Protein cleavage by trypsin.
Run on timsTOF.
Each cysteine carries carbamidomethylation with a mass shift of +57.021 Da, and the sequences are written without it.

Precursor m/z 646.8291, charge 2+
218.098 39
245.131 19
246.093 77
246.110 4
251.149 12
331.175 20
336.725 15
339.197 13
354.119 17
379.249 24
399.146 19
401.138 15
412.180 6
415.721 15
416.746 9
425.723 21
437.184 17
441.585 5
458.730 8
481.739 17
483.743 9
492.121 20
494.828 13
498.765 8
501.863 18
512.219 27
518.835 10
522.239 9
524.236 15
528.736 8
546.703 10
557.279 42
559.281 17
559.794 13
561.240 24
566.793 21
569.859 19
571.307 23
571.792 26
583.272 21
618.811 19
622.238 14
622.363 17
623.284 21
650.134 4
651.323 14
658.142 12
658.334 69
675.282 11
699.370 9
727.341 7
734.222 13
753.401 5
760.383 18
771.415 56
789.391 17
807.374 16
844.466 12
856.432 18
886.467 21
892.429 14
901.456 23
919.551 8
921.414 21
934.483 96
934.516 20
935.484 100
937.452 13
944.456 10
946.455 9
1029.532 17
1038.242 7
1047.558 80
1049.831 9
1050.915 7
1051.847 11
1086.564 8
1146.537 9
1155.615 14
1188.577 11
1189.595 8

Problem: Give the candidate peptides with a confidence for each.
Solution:
1) NMIYITCHLK: 0.99

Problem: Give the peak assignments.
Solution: 218.098 a2 | 246.093 b2 | 331.175 a3 | 399.146 internal-TCH | 458.730 y7-H2O^2+ | 522.239 b4 | 557.279 y4 | 658.334 y5 | 753.401 y6-H2O | 771.415 y6 | 934.483 y7 | 935.484 y7 isotope | 1047.558 y8 | 1146.537 b9

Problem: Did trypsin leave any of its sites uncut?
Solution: The peptide contains none.

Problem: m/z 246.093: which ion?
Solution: What appears at m/z 246.093 is b2, namely the first 2 residues (NM), charge 1+.

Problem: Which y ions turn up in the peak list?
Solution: y4, y5, y6, y7 and y8.